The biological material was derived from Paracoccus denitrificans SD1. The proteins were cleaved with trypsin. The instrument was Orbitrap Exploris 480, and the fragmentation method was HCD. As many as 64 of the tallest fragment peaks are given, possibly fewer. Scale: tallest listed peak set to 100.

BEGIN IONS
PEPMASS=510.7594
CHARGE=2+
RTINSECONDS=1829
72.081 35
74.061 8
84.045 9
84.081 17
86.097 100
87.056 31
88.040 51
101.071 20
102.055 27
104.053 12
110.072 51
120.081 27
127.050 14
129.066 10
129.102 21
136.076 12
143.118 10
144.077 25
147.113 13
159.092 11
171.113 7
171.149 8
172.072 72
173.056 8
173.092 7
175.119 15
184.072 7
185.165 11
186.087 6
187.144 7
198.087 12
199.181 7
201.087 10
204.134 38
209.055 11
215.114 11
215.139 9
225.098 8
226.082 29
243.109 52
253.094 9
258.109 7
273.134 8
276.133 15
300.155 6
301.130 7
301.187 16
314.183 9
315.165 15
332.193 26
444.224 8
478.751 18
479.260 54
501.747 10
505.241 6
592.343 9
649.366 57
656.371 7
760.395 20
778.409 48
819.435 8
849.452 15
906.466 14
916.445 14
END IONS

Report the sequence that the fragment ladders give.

Charge 2+ and m/z 510.7594 put the neutral mass of the precursor at 1019.504 Da.

y ions in order from the C-terminus, measured from water plus a proton (19.018):
y1 147.113: +128.095 = K
y2 204.134: +57.021 = G
y3 332.193: +128.059 = Q
y4 479.260: +147.067 = F
y5 592.343: +113.083 = L/I
y6 649.366: +57.023 = G
y7 778.409: +129.043 = E
y8 849.452: +71.043 = A
y9 906.466: +57.014 = G
From the last y ion up to MH+: 114.05 = N

b-ion ladder, read starting at the N-terminus, from a single proton (1.007):
b2 172.072: +171.065 = tentatively G + N, order unknown
b3 243.109: +71.037 = A

With a calculated mass of 1019.504 Da, NGAEGIFQGK is the matched peptide. The ladders do not distinguish L from I.

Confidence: 99%
Assignments: 84.045 immonium E-18, 84.081 immonium K-17, 86.097 immonium L/I, 87.056 a1, 101.071 immonium Q, 102.055 immonium E, 120.081 immonium F, 129.066 int GA, 129.102 y1-18, 143.118 int GI-28, 144.077 a2, 147.113 y1, 171.113 int GI, 172.072 b2, 173.092 int AE-28, 186.087 int QG, 201.087 int AE, 204.134 y2, 215.114 a3, 225.098 b3-18, 226.082 b3-17, 243.109 b3, 258.109 int GAE, 276.133 int FQ, 300.155 int EGI, 314.183 y3-18, 315.165 y3-17, 332.193 y3, 479.260 y4, 592.343 y5, 649.366 y6, 760.395 y7-18, 778.409 y7, 849.452 y8, 906.466 y9